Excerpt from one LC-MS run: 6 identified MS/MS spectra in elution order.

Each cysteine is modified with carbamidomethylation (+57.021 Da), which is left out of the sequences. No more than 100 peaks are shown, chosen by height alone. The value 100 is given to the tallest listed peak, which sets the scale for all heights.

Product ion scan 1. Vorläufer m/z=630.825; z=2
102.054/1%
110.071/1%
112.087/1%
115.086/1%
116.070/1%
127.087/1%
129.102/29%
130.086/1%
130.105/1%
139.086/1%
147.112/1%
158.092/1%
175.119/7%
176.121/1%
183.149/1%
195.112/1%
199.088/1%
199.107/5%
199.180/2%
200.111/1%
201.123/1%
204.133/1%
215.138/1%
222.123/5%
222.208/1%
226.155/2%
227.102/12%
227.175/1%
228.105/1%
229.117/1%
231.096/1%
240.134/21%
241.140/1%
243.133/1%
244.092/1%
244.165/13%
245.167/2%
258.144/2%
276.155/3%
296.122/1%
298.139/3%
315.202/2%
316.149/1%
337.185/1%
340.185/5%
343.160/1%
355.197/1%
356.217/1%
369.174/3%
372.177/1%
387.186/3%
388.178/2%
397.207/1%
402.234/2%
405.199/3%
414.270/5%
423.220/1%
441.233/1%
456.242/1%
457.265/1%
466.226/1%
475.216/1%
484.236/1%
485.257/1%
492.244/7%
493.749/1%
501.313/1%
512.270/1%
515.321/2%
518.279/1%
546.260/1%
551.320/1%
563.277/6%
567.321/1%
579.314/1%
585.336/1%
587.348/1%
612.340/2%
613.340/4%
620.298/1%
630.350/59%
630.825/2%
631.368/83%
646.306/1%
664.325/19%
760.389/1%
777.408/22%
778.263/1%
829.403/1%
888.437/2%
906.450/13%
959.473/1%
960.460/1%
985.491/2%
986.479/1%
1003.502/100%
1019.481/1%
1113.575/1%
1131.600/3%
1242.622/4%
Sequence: EKPELTASTER
Confidence: very high
Order taken from the database: S8-E10
Fragment annotation: [(175.12, "y1"), (492.24, "y4"), (563.28, "y5"), (664.33, "y6"), (777.41, "y7"), (906.45, "y8"), (1003.50, "y9"), (1131.60, "y10"), (258.14, "b2"), (355.20, "b3"), (484.24, "b4"), (158.09, "y1-17"), (388.18, "y3-17"), (475.22, "y4-17"), (760.39, "y7-17"), (888.44, "y8-18"), (985.49, "y9-18"), (986.48, "y9-17"), (240.13, "b2-18"), (337.19, "b3-18"), (466.23, "b4-18"), (579.31, "b5-18"), (102.05, "a1"), (456.24, "a4"), (630.83, "p(2+)"), (199.11, "int PE-28"), (215.14, "int LT"), (226.16, "int KP"), (227.10, "int PE"), (231.10, "int TE"), (243.13, "int EL"), (340.19, "int PEL"), (441.23, "int PELT"), (512.27, "int PELTA"), (112.09, "R-17 immonium"), (176.12, "y1 13C"), (200.11, "int PE-28 13C"), (228.11, "int PE 13C"), (241.14, "b2-18 13C")]

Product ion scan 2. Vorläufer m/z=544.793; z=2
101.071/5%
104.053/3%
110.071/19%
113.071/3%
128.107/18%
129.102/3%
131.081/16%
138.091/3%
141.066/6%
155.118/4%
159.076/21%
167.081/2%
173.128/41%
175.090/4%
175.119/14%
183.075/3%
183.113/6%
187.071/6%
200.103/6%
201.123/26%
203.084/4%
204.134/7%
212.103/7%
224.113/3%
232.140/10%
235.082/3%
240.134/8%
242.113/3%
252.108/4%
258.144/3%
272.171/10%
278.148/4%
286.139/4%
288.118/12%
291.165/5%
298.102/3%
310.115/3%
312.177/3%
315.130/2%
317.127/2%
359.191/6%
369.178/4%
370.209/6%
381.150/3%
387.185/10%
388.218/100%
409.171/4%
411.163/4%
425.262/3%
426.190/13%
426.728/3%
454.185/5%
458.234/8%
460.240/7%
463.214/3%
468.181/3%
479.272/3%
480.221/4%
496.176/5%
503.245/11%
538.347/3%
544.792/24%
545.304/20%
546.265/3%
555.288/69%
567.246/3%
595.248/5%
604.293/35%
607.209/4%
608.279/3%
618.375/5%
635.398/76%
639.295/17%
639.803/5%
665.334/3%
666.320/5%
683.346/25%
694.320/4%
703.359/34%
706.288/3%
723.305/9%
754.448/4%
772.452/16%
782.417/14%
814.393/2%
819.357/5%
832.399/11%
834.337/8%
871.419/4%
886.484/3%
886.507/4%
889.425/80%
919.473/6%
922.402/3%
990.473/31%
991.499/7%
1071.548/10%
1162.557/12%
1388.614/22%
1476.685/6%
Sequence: MANHPLLHR
Confidence: very high
Order taken from the database: none
Fragment annotation: [(175.12, "y1"), (312.18, "y2"), (425.26, "y3"), (538.35, "y4"), (635.40, "y5"), (772.45, "y6"), (886.51, "y7"), (479.27, "y8(2+)"), (203.08, "b2"), (317.13, "b3"), (454.19, "b4"), (618.38, "y5-17"), (175.09, "a2"), (426.19, "a4"), (544.79, "p(2+)"), (104.05, "M immonium"), (110.07, "H immonium")]

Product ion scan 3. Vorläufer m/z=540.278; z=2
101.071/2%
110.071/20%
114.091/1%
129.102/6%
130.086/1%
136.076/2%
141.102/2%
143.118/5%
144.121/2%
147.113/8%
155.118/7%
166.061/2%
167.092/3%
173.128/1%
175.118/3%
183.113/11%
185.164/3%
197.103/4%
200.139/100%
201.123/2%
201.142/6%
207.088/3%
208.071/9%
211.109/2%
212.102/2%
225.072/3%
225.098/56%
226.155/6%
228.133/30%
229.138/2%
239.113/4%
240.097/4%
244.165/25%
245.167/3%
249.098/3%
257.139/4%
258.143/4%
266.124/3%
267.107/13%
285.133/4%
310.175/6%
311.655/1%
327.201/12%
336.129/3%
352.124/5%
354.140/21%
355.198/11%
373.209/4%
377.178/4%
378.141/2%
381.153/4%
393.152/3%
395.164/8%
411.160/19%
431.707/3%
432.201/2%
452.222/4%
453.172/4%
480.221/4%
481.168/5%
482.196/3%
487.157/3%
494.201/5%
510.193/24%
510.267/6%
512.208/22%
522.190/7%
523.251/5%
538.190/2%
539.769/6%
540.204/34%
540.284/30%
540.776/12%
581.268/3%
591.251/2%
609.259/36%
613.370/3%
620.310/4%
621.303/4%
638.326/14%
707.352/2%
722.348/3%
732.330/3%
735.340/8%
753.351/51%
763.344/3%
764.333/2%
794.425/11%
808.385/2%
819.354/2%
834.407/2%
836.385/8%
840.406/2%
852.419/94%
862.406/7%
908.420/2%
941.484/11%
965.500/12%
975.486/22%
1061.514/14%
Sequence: NLVDQHEPK
Confidence: very high
Order taken from the database: none
Fragment annotation: [(147.11, "y1"), (244.17, "y2"), (373.21, "y3"), (510.27, "y4"), (638.33, "y5"), (753.35, "y6"), (377.18, "y6(2+)"), (852.42, "y7"), (965.50, "y8"), (228.13, "b2"), (327.20, "b3"), (707.35, "b6"), (836.39, "b7"), (129.10, "y1-18"), (130.09, "y1-17"), (226.16, "y2-18"), (355.20, "y3-18"), (620.31, "y5-18"), (621.30, "y5-17"), (735.34, "y6-18"), (834.41, "y7-18"), (211.11, "b2-17"), (310.18, "b3-17"), (819.35, "b7-17"), (200.14, "a2"), (239.11, "int HE-28"), (249.10, "int HE-18"), (266.12, "int QH"), (267.11, "int HE"), (381.15, "int DQH"), (395.16, "int QHE"), (480.22, "int VDQH"), (510.19, "int DQHE"), (101.07, "Q immonium"), (110.07, "H immonium"), (201.14, "a2 13C"), (229.14, "b2 13C"), (245.17, "y2 13C")]

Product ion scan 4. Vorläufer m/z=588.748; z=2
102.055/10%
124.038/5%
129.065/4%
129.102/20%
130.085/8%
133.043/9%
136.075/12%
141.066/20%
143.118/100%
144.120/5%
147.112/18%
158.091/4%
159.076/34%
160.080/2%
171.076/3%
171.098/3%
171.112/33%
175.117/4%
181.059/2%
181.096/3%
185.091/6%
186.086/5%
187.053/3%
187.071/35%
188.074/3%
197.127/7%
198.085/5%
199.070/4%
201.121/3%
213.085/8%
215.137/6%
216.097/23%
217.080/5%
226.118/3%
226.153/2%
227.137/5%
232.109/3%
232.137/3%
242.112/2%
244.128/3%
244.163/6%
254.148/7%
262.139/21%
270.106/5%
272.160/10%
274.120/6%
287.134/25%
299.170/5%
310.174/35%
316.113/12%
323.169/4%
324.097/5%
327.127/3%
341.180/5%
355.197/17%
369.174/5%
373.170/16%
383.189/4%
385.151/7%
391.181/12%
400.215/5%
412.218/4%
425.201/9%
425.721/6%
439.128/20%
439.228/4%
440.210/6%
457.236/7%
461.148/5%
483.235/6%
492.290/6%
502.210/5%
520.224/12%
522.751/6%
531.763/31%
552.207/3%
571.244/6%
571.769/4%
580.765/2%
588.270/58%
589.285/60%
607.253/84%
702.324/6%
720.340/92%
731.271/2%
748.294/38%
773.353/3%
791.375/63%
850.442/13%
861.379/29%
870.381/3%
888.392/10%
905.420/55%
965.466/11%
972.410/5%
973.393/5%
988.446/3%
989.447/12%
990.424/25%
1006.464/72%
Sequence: GEELCYDYK
Confidence: very high
Order taken from the database: G1-E2, C5-Y6
Fragment annotation: [(147.11, "y1"), (310.17, "y2"), (425.20, "y3"), (748.29, "y5"), (861.38, "y6"), (990.42, "y7"), (187.07, "b2"), (316.11, "b3"), (129.10, "y1-18"), (130.09, "y1-17"), (571.24, "y4-17"), (731.27, "y5-17"), (972.41, "y7-18"), (973.39, "y7-17"), (159.08, "a2"), (439.13, "int CYD"), (552.21, "int LCYD"), (102.06, "E immonium"), (133.04, "C(cam) immonium"), (136.08, "Y immonium"), (160.08, "a2 13C"), (188.07, "b2 13C")]

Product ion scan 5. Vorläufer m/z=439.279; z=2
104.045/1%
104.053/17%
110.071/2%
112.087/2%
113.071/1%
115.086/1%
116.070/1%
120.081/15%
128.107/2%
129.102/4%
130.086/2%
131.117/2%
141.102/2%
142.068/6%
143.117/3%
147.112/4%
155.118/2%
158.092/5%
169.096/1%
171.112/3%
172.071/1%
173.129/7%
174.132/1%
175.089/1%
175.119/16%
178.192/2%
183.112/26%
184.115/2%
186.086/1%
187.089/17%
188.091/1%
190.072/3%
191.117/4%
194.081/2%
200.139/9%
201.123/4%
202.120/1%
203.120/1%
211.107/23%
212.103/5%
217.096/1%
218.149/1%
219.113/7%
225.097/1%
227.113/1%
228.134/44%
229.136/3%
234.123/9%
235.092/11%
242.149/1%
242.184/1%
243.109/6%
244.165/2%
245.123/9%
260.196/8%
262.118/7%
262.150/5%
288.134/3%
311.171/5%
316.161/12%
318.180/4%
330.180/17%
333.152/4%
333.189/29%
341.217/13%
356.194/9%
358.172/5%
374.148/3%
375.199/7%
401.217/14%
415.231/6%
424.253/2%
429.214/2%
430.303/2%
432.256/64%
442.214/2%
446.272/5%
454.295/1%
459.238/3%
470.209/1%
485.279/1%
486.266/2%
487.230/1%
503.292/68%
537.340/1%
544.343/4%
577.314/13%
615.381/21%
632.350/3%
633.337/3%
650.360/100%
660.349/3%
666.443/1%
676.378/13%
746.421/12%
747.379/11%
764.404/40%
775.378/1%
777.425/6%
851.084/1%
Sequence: PNVLLPPK
Confidence: high
Order taken from the database: P1-N2
Fragment annotation: [(147.11, "y1"), (244.17, "y2"), (341.22, "y3"), (454.30, "y4"), (212.10, "b2"), (311.17, "b3"), (424.25, "b4"), (537.34, "b5"), (129.10, "y1-18"), (130.09, "y1-17")]

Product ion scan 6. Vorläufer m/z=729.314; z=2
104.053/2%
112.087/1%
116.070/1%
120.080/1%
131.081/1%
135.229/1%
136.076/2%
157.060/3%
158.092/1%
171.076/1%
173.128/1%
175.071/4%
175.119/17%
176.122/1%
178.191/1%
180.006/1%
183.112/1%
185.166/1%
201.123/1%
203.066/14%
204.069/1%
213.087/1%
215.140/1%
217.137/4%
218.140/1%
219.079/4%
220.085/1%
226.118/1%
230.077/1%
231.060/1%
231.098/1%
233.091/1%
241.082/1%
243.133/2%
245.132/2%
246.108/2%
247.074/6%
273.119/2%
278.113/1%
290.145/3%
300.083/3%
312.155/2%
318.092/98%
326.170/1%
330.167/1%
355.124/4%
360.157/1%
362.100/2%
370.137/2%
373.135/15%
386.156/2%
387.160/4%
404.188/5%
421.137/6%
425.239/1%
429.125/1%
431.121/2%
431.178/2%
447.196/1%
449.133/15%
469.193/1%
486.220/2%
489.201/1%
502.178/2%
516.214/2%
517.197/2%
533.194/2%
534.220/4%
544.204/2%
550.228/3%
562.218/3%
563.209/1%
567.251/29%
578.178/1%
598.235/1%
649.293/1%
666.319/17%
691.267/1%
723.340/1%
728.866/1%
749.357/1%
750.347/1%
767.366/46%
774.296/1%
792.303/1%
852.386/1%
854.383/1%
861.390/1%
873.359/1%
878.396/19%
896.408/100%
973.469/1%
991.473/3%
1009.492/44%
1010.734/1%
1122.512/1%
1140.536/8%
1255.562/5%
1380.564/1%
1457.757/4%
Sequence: SDDMIETVYNDR
Confidence: very high
Order taken from the database: S1-D2
Fragment annotation: [(175.12, "y1"), (290.15, "y2"), (404.19, "y3"), (567.25, "y4"), (666.32, "y5"), (767.37, "y6"), (896.41, "y7"), (1009.49, "y8"), (1140.54, "y9"), (1255.56, "y10"), (203.07, "b2"), (318.09, "b3"), (449.13, "b4"), (562.22, "b5"), (792.30, "b7"), (158.09, "y1-17"), (273.12, "y2-17"), (387.16, "y3-17"), (550.23, "y4-17"), (649.29, "y5-17"), (749.36, "y6-18"), (750.35, "y6-17"), (878.40, "y7-18"), (991.47, "y8-18"), (1122.51, "y9-18"), (300.08, "b3-18"), (431.12, "b4-18"), (544.20, "b5-18"), (774.30, "b7-18"), (873.36, "b8-18"), (175.07, "a2"), (421.14, "a4"), (534.22, "a5"), (173.13, "int TV-28"), (183.11, "int TV-18"), (201.12, "int TV"), (213.09, "int ET-18"), (215.14, "int IE-28"), (217.14, "int MI-28"), (219.08, "int DM-28"), (230.08, "int ND"), (231.06, "int DD"), (231.10, "int ET"), (243.13, "int IE"), (245.13, "int MI"), (247.07, "int DM"), (278.11, "int YN"), (312.16, "int ETV-18"), (330.17, "int ETV"), (360.16, "int DMI"), (362.10, "int DDM"), (489.20, "int DMIE"), (104.05, "M immonium"), (112.09, "R-17 immonium"), (136.08, "Y immonium"), (176.12, "y1 13C"), (204.07, "b2 13C"), (218.14, "int MI-28 13C"), (220.09, "int DM-28 13C")]

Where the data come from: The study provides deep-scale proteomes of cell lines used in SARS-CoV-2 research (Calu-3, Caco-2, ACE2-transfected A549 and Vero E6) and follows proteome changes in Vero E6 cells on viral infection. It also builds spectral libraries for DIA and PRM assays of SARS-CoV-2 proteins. For digestion, trypsin was used. Measurements were performed with Orbitrap Fusion Lumos as the instrument.